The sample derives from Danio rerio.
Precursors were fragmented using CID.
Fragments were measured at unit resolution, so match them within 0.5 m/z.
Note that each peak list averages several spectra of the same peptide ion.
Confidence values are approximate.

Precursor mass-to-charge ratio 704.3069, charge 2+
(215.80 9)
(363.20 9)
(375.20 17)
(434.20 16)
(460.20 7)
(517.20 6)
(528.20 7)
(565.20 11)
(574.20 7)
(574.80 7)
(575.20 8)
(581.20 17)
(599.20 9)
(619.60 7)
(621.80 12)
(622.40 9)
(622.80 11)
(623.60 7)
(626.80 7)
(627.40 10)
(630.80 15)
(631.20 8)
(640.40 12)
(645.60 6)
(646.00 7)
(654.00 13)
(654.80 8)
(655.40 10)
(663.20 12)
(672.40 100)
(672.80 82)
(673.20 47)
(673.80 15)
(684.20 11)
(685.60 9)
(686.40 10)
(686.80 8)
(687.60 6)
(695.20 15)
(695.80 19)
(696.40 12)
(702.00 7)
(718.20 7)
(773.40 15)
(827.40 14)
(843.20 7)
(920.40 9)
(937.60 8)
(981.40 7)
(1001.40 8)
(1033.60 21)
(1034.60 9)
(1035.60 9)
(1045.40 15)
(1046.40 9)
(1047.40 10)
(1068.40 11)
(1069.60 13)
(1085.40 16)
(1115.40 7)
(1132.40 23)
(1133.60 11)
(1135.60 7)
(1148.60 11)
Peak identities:
363.20	y3+ +SKE
434.20	y4+ +A
565.20	y5+ +M
773.40	y7+ +AH
920.40	y8+ +M[+15.9949]
1033.60	y9+ +L
517.20	y9++
1148.60	y10+ +D
575.20	y10++
375.20	b3+ +VC[+57.0215]D
843.20	b7+
1045.40	b9+ +MA
1132.40	b10+ +S
630.80	b11++ +K
1115.40	b10-NH3+
460.20	a4+
695.20	precursor-H2O++
1034.60	y9+ M+1
1046.40	b9+ M+1
1133.60	b10+ M+1
Potential peptides:
1) VC[+57.0215]DLM[+15.9949]AHMASKE, probability 85%
2) VC[+57.0215]DLMAHM[+15.9949]ASKE, probability 10%
The doubt is over which residue is modified.
Modifications: carbamidomethylation on C2 and oxidation on M5
Elemental formula: C56H94N16O20S3
Monoisotopic mass: 1406.5992 Da
Source protein: Glyceraldehyde-3-phosphate dehydrogenase (gapdh, Q5XJ10)
Location: 322-333
Order not fixed by the main ion series: V1-C2, A6-H7